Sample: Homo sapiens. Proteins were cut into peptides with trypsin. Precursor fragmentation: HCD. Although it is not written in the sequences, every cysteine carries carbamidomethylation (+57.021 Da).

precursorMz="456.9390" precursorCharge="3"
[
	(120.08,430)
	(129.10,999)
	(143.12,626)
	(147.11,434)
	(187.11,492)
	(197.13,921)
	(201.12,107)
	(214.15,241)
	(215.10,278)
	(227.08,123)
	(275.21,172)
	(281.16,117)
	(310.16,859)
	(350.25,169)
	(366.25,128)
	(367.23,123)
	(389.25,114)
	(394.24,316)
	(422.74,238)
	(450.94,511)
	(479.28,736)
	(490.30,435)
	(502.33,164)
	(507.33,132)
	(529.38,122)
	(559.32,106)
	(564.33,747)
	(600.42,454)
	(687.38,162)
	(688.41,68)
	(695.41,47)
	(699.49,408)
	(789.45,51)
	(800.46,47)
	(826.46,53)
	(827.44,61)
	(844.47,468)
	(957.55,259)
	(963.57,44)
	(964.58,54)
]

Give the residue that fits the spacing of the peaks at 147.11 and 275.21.
For a gap of 128.10, the match is lysine (K), with residue mass 128.09.

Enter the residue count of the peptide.
Residues: 10.

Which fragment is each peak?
{"147.11": "y1 +K", "275.21": "y2 +K", "389.25": "y3 +N", "490.30": "y4 +T", "844.47": "y5 +K[Biotin]", "422.74": "y5++", "957.55": "y6 +I", "479.28": "y6++", "564.33": "y8++ +GI", "129.10": "y1-H2O", "826.46": "y5-H2O", "827.44": "y5-NH3", "281.16": "b3-H2O", "394.24": "b4-H2O", "507.33": "b5-H2O", "214.15": "a2", "450.94": "precursor-H2O+++"}

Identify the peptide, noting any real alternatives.
QIGIIK[Biotin]TNKK - high

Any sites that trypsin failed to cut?
missed=1; after K9.

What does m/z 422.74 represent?
Peak at m/z 422.74, assigned y5++: the last 5 residues (KTNKK), charge 2+.